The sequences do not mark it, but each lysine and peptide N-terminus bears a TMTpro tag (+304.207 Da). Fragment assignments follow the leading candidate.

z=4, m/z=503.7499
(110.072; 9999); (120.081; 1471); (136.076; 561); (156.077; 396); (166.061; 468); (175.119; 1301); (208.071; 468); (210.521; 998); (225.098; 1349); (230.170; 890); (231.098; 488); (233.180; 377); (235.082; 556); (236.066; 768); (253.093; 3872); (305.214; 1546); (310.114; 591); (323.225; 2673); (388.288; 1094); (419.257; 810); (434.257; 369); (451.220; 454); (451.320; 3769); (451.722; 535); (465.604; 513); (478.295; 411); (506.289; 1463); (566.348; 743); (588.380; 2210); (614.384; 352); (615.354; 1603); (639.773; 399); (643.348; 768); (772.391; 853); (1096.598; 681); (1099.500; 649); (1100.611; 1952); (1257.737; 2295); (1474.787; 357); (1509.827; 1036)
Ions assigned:
451.320 y1
588.380 y2
419.257 b1
506.289 b2
643.348 b3
772.391 b4
451.220 b5^2
1099.500 b7-CH4SO
478.295 a2
615.354 a3
225.098 internal SH
110.072 immonium H
120.081 immonium F
305.214 intact tag
Matches:
#1 NSHEEM[+15.9949]DNFHK: 99%
Explained intensity: 53%
Bond coverage: 7 of 10
Protein: GRIP and coiled-coil domain-containing protein 2 (GCC2, Q8IWJ2)
Protein positions: 605-615
Species: Homo sapiens
Observed mass: 2010.970 Da
Order not shown by the fragments: M6-F9

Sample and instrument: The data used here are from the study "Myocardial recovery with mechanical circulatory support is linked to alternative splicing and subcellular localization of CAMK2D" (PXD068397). The origin of the sample is Homo sapiens. The protein sample was treated with trypsin for digestion. These spectra were measured on Q Exactive HF-X. The peak lists were processed by MaxQuant, which moves fragments of known charge to their 1+ m/z.